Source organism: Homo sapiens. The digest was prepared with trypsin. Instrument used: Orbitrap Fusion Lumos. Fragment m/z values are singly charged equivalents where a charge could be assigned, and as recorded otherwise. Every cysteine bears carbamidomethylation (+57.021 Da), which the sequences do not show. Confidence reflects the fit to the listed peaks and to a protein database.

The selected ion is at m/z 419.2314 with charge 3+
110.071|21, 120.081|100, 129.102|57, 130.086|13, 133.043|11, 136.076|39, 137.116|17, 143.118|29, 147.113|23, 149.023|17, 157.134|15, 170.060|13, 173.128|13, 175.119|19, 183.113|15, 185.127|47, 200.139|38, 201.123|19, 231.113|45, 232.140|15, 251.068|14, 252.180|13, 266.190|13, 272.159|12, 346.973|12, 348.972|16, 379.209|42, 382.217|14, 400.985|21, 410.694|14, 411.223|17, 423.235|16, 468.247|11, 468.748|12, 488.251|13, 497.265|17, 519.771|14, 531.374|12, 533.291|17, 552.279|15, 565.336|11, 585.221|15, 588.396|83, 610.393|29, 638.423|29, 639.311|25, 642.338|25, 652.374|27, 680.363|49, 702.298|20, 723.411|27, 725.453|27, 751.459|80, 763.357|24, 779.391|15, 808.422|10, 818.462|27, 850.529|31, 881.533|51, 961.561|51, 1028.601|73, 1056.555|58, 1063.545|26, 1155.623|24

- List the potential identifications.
  EFEVYGPIK[Label:13C(6)15N(2)]R[Label:13C(6)15N(4)], 0.99

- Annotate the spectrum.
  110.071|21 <?>, 120.081|100 <immonium F>, 129.102|57 <?>, 130.086|13 <?>, 133.043|11 <?>, 136.076|39 <immonium Y>, 137.116|17 <?>, 143.118|29 <?>, 147.113|23 <?>, 149.023|17 <?>, 157.134|15 <?>, 170.060|13 <?>, 173.128|13 <?>, 175.119|19 <?>, 183.113|15 <?>, 185.127|47 <y1>, 200.139|38 <?>, 201.123|19 <?>, 231.113|45 <?>, 232.140|15 <?>, 251.068|14 <?>, 252.180|13 <?>, 266.190|13 <y4^2>, 272.159|12 <?>, 346.973|12 <?>, 348.972|16 <?>, 379.209|42 <?>, 382.217|14 <?>, 400.985|21 <?>, 410.694|14 <?>, 411.223|17 <?>, 423.235|16 <?>, 468.247|11 <?>, 468.748|12 <?>, 488.251|13 <?>, 497.265|17 <?>, 519.771|14 <?>, 531.374|12 <y4>, 533.291|17 <?>, 552.279|15 <?>, 565.336|11 <?>, 585.221|15 <?>, 588.396|83 <y5>, 610.393|29 <?>, 638.423|29 <?>, 639.311|25 <?>, 642.338|25 <?>, 652.374|27 <?>, 680.363|49 <?>, 702.298|20 <?>, 723.411|27 <?>, 725.453|27 <?>, 751.459|80 <y6>, 763.357|24 <?>, 779.391|15 <?>, 808.422|10 <?>, 818.462|27 <?>, 850.529|31 <y7>, 881.533|51 <?>, 961.561|51 <y8-H2O>, 1028.601|73 <?>, 1056.555|58 <?>, 1063.545|26 <?>, 1155.623|24 <?>

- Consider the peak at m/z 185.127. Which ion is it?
  m/z 185.127 = y1; the last residue (R), charge 1+.

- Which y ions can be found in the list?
  y1, y4, y5, y6 and y7.

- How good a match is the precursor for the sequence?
  The error is -0.3 ppm, given a calculated m/z of 419.2315.